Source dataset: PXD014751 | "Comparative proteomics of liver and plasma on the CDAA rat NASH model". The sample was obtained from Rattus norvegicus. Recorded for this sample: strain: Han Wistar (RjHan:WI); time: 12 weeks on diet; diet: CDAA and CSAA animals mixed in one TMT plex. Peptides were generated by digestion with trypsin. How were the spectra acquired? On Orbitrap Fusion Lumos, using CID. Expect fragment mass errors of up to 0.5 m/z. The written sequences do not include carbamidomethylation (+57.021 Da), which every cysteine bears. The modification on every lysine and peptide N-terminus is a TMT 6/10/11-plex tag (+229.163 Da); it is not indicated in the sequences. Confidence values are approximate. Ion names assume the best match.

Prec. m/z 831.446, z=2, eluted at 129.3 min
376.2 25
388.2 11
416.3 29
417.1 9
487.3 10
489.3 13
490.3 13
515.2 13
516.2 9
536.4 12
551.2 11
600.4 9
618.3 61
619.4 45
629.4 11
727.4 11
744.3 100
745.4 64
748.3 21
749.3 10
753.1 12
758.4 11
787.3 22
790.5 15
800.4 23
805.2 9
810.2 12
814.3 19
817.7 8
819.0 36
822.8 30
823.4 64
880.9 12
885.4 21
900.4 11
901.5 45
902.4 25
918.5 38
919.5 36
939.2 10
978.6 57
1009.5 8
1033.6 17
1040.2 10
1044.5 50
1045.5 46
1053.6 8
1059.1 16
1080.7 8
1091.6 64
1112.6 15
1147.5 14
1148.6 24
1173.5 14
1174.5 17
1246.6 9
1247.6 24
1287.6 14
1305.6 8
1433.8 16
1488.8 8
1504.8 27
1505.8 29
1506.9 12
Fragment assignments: 376.2 y1 | 489.3 y2 | 618.3 y3 | 790.5 y5 | 918.5 y6 | 1033.6 y7 | 1147.5 y8 | 1246.6 y9 | 416.3 b1 | 515.2 b2 | 629.4 b3 | 744.3 b4 | 1044.5 b7 | 1173.5 b8 | 388.2 a1 | 487.3 a2 | 822.8 prec-H2O^2+ | 417.1 b1 13C
Proposed sequence: WVNDQGDEIK
Estimated confidence: very strong
Elemental formula: C68[13C]8H118N16[15N]2O23; Monoisotopic mass: 1660.8826 Da; Share of listed intensity explained: 32%; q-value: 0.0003; Measured neutral mass: 1660.877 Da; Termini: one end was not made by the enzyme; Order taken from the database: G6-D7